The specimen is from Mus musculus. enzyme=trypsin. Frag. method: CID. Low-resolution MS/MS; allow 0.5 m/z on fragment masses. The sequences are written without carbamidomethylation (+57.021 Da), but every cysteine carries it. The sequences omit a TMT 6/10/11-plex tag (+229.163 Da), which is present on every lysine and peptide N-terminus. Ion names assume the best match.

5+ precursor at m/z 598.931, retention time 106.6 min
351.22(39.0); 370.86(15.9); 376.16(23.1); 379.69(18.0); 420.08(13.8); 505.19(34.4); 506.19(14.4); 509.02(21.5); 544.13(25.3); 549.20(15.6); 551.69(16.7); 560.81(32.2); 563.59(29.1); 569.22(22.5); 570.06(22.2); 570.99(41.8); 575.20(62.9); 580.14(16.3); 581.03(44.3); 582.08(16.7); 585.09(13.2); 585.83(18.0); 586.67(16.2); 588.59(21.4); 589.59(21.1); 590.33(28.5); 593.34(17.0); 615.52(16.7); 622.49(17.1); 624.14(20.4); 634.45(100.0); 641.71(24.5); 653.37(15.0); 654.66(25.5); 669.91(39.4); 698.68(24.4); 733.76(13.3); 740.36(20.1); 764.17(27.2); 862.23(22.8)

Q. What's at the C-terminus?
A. That is lysine (K).

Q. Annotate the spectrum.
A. 376.16 (y1 +K) | 505.19 (y2 +E) | 351.22 (y4²⁺ +PV) | 379.69 (y5²⁺ +G) | 560.81 (y8²⁺ +SQF) | 634.45 (y9²⁺ +F) | 669.91 (y10²⁺ +A) | 733.76 (y11²⁺ +Q) | 544.13 (b3 +NLS) | 740.36 (b5 +PV) | 506.19 (y2 M+1)

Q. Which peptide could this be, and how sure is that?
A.
#1 NLSPVVSNELLEQAFSQFGPVEK: 0.99